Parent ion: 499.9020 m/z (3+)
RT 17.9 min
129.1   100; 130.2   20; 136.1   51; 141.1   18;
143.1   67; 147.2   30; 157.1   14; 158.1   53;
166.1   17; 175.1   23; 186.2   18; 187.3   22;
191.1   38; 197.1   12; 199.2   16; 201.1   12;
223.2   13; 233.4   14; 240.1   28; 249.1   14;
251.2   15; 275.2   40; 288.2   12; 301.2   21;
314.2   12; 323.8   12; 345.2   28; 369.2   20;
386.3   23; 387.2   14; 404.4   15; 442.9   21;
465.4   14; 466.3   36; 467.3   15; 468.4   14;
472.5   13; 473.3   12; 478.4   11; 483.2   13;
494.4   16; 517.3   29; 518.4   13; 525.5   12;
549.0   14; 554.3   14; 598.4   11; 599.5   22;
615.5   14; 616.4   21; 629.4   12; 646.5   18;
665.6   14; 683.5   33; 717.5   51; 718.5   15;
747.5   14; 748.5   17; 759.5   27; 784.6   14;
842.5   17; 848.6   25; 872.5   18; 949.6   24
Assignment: NADTM(+15.99)TMAEIEKK [70%]; alternatively NADTMTM(+15.99)AEIEKK [30%]
Localization is not certain.
Source protein: Dihydrolipoyllysine-residue succinyltransferase component of 2-oxoglutarate dehydrogenase complex (sucB, P57389)
Peak labels for the leading candidate: 129.1 is y1-H2O, 158.1 is a2, 717.5 is y6, 275.2 is y2, 466.3 is y8-H2O++, 683.5 is y12-H2O++, 147.2 is y1, 517.3 is y4, 848.6 is y7, 949.6 is y8, 386.3 is y3-H2O, 599.5 is y10++, 301.2 is b3, 186.2 is b2, 646.5 is y5, 404.4 is y3, 718.5 is y6 isotope, 549.0 is y9++, 518.4 is y4 isotope, 629.4 is y5-NH3, 323.8 is y5++

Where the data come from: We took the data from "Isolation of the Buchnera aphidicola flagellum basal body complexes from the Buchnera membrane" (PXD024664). The specimen is from Buchnera aphidicola str. APS (Acyrthosiphon pisum). Recorded for this sample: strain: APS (symbiont of Acyrthosiphon pisum); material: Buchnera cells isolated from pea aphids; host: Acyrthosiphon pisum line LSR1, 4th instar. Proteolysis was carried out with trypsin. Instrument used: Orbitrap Fusion. Low-resolution MS/MS; allow 0.5 m/z on fragment masses.